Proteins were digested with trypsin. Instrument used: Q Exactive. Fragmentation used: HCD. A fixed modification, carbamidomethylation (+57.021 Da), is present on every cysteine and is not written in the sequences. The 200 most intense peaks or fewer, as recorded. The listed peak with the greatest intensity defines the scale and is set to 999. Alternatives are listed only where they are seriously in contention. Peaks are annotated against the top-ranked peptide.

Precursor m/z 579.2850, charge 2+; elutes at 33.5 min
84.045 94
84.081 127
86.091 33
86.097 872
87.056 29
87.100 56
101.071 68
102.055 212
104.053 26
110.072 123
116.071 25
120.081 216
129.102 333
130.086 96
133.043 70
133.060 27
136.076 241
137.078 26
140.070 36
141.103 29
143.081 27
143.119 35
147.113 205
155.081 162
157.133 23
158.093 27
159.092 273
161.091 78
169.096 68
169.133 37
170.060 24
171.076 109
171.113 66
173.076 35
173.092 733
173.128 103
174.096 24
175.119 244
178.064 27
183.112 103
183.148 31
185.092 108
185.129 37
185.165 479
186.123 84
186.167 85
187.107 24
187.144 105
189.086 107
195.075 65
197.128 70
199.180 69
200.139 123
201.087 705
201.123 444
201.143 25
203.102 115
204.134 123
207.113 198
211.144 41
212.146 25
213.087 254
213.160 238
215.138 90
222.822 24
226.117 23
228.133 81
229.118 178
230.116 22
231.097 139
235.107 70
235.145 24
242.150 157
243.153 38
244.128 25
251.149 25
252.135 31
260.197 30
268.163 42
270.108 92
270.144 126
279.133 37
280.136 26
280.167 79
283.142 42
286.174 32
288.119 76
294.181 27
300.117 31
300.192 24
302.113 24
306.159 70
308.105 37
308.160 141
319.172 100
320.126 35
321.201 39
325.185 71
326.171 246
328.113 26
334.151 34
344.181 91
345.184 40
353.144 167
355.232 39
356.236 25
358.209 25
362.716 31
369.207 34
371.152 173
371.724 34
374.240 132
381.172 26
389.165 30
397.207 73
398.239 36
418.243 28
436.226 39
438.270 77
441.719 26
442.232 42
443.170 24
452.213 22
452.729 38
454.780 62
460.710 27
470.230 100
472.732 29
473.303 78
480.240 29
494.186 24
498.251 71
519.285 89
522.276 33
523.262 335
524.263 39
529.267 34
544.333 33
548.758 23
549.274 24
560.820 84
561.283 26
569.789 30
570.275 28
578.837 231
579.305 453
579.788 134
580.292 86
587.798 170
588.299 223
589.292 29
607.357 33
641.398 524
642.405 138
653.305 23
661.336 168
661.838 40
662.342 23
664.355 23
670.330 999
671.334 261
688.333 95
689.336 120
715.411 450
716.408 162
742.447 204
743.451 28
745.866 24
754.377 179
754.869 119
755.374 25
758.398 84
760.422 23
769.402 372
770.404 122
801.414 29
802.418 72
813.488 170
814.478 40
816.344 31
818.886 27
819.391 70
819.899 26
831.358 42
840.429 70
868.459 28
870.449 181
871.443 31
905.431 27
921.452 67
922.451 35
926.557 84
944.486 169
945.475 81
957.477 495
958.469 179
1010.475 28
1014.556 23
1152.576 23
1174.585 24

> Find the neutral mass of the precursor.
(m/z − 1.00728) × 2 = 1156.555 Da.

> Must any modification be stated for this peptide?
None.

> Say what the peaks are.
84.045 → E-H2O immonium
87.056 → N immonium
102.055 → E immonium
120.081 → F immonium
158.093 → y1-NH3
173.092 → a2
174.096 → a2 13C
175.119 → y1
201.087 → b2
270.108 → b3-H2O
288.119 → b3
371.152 → b4-H2O
389.165 → b4
436.226 → y3
523.262 → y4
524.263 → y4 13C
570.275 → precursor-H2O^2+
653.305 → y5-NH3
670.330 → y5
671.334 → y5 13C
769.402 → y6
770.404 → y6 13C
870.449 → y7
957.477 → y8

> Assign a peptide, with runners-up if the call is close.
AESTVFSNFR [99%]